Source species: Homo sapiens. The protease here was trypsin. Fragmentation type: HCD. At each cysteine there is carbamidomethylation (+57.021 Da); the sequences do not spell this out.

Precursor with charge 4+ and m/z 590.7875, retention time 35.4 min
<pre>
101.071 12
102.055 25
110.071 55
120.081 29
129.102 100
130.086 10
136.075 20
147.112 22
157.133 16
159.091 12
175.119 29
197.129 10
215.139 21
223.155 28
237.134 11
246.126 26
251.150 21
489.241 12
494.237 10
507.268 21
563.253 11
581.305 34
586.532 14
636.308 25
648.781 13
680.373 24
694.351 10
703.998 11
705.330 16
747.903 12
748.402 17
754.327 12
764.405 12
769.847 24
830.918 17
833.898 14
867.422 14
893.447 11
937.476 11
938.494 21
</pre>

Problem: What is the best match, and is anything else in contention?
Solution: HINESLKELNCEEKENFAR [99%]

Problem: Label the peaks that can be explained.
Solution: imm. E (102.055) | imm. H (110.071) | imm. F (120.081) | y1 (175.119) | a2 (223.155) | b2 (251.150) | b4 (494.237) | y4 (507.268) | b5-H2O (563.253) | b10-NH3++ (581.305) | prec-NH3++++ (586.532) | y5 (636.308) | y10++ (648.781) | b6 (694.351) | y17+++ (703.998) | y11++ (705.330) | y6 (764.405) | y12++ (769.847) | y13++ (833.898) | y7 (893.447)

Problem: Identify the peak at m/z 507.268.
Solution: For m/z 507.268, the assignment is y4: the last 4 residues (NFAR), charge 1+.